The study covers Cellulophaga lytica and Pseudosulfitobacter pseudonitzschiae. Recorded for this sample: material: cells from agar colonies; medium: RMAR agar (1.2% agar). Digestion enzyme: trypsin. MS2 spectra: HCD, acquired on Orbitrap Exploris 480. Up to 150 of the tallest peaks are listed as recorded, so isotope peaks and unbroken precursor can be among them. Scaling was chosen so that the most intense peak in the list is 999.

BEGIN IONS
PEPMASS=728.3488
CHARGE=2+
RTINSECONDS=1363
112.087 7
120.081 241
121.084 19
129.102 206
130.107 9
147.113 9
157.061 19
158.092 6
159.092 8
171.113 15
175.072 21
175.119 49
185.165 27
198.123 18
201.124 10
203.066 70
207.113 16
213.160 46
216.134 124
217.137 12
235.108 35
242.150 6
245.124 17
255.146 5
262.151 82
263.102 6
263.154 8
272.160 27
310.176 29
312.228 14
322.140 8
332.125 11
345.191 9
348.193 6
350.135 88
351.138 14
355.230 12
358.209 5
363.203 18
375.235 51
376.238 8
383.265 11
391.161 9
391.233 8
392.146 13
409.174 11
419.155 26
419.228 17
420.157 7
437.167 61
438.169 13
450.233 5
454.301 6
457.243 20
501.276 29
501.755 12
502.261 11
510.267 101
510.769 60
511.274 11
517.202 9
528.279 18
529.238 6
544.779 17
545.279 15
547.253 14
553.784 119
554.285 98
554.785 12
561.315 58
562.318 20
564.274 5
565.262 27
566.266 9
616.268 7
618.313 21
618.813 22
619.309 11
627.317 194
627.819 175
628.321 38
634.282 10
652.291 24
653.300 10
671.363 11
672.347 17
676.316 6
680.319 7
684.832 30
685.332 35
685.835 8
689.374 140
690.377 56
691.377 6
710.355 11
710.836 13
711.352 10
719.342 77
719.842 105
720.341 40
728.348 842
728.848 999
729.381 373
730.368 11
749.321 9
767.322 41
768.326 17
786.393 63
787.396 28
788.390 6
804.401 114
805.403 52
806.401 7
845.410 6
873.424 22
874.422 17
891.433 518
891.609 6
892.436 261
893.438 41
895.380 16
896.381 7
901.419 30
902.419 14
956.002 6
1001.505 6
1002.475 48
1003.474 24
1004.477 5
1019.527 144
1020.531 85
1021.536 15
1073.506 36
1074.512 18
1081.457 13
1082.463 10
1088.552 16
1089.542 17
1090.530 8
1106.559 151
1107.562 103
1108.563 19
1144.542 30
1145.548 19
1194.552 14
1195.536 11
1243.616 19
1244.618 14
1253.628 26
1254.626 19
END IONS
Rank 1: SDFSKSDQWISR
P(correct): 0.99
PTMs: none; Formula: C63H94N18O22; Monoisotopic mass: 1454.6790 Da; Mass error: +2.8 ppm; Matched intensity: 83%; Backbone bonds with an ion: 11 of 11; From protein: Glutamine--scyllo-inositol transaminase (Celly_3038, F0RDB3); Protein positions: 356-367; Taxon: Cellulophaga lytica; Observed mass: 1454.683 Da
Annotated peaks: R-NH3 immonium 112.087, F immonium 120.081, F immonium 13C 121.084, y1-NH3 158.092, W immonium 159.092, a2 175.072, y1 175.119, internal-SK-H2O 198.123, internal-IS 201.124, b2 203.066, internal-FS-CO 207.113, internal-SK 216.134, internal-SK 13C 217.137, internal-FS 235.108, y2-NH3 245.124, y2 262.151, internal-DF 263.102, y2 13C 263.154, a3 322.140, b3-H2O 332.125, internal-FSK-H2O 345.191, b3 350.135, b3 13C 351.138, y3-NH3 358.209, internal-FSK 363.203, y3 375.235, y3 13C 376.238, a4 409.174, b4-H2O 419.155, b4-H2O 13C 420.157, b4 437.167, b4 13C 438.169, internal-FSKS 450.233, y8-NH3++ 501.755, y8-NH3++ 13C 502.261, y8++ 510.267, y8++ 13C 510.769, y8++ 13C2 511.274, internal-SDQW 517.202, y9-H2O++ 544.779, y9-H2O++ 13C 545.279, b5-H2O 547.253, y9++ 553.784, y9++ 13C 554.285, y9++ 13C2 554.785, y4 561.315, y4 13C 562.318, b5 565.262, b5 13C 566.266, y10-H2O++ 618.313, y10-H2O++ 13C 618.813, y10-H2O++ 13C2 619.309, y10++ 627.317, y10++ 13C 627.819, y10++ 13C2 628.321, b6-H2O 634.282, b6 652.291, y5-H2O 671.363, y5-NH3 672.347, y11-NH3++ 676.316, y11++ 684.832, y11++ 13C 685.332, y11++ 13C2 685.835, y5 689.374, y5 13C 690.377, y5 13C2 691.377, precursor-H2O++ 719.342, precursor-H2O++ 13C 719.842, precursor-H2O++ 13C2 720.341, precursor++ 728.348, precursor++ 13C 728.848, b7 767.322, b7 13C 768.326, y6-H2O 786.393, y6-H2O 13C 787.396, y6 804.401, y6 13C 805.403, y6 13C2 806.401, y7-H2O 873.424, y7-H2O 13C 874.422, y7 891.433, y7 13C 892.436, y7 13C2 893.438, b8 895.380, b8 13C 896.381, y8 1019.527, y8 13C 1020.531, y8 13C2 1021.536, b9 1081.457, b9 13C 1082.463, y9-H2O 1088.552, y9-NH3 1089.542, y9 1106.559, y9 13C 1107.562, y9 13C2 1108.563, b10 1194.552, y10 1253.628, y10 13C 1254.626